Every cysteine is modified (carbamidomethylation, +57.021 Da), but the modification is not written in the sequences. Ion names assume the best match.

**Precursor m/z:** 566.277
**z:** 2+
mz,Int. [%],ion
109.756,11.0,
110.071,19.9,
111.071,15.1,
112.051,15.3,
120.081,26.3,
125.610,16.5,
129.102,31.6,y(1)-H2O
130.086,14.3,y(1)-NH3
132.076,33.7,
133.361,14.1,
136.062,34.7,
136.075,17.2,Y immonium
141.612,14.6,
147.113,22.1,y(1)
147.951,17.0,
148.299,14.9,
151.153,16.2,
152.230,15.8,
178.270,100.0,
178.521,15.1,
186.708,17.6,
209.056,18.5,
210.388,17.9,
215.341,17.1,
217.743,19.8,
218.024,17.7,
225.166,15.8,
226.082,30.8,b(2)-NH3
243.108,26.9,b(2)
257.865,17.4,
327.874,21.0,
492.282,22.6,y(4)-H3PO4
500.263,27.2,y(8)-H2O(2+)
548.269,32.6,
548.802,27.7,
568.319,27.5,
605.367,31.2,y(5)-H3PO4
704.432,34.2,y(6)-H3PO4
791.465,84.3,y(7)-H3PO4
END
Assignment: NQSVLS[+79.9663]LYK, near certain
Modified residues: phosphorylation on S6 | Chemical formula: C47H79N12O18P | Theoretical neutral mass: 1130.5373 Da | Intensity explained: 35% | Bonds covered: 2 of 8 | Order not shown by the fragments: N1-Q2, S3-Y8

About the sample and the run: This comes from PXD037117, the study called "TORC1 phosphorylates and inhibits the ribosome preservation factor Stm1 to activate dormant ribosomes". Species listed for the study: Saccharomyces cerevisiae and Homo sapiens. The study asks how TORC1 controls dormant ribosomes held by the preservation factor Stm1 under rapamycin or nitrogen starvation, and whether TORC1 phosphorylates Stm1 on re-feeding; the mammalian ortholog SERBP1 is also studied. Conditions of this sample: extract: phosphopeptides (Fe(III)-IMAC enrichment). The mass spectrometer used for acquisition was Orbitrap Fusion Lumos.